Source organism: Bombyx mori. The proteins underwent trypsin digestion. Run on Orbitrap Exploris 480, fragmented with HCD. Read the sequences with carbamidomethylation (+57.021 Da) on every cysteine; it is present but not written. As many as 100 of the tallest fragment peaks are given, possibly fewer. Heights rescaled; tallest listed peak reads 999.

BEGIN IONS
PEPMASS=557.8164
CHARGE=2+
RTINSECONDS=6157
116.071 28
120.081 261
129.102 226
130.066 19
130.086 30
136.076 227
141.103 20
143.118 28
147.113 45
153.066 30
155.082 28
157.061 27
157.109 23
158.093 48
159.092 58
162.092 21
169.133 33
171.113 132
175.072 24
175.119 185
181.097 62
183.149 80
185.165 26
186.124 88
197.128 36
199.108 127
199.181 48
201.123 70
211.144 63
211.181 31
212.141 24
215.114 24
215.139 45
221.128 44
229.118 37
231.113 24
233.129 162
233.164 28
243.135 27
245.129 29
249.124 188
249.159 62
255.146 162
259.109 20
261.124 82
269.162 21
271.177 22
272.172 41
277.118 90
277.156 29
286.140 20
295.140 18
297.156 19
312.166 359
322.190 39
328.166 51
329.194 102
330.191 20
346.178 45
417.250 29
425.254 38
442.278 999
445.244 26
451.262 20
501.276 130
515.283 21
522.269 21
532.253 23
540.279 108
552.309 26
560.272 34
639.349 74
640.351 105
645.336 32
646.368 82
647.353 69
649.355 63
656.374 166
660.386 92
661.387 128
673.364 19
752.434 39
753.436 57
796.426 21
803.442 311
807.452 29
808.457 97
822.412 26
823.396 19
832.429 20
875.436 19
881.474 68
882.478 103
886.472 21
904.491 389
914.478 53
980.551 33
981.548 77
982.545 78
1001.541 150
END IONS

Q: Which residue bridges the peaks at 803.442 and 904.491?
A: A difference of 101.049 is observed; it matches threonine (T), residue mass 101.048.

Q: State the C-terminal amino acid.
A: R = arginine.

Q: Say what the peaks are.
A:
imm(F): 120.081
internal IG-CO: 143.118
internal GP: 155.082
y1-H2O: 157.109
y1-NH3: 158.093
internal IG: 171.113
y1: 175.119
internal PT-H2O: 181.097
a2: 183.149
internal PT: 199.108
internal DI-CO: 201.123
b2: 211.144
internal TF-CO: 221.128
internal DI: 229.118
internal TF-H2O: 231.113
internal TF: 249.124
y2-NH3: 255.146
y2: 272.172
internal DIG: 286.140
y3-NH3: 312.166
internal PTF-H2O: 328.166
y3: 329.194
internal PTF: 346.178
y4-NH3: 425.254
y4: 442.278
internal PTFV: 445.244
y9++: 501.276
y5-NH3: 540.279
internal PTFVD: 560.272
y6-NH3: 639.349
y6: 656.374
y7: 803.442
y8-H2O: 886.472
y8: 904.491
y9: 1001.541

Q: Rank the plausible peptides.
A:
1. IPTFVDIGPR, 99%

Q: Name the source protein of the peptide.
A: SHSP domain-containing protein (A0A8R2LV58), residues 61 to 70.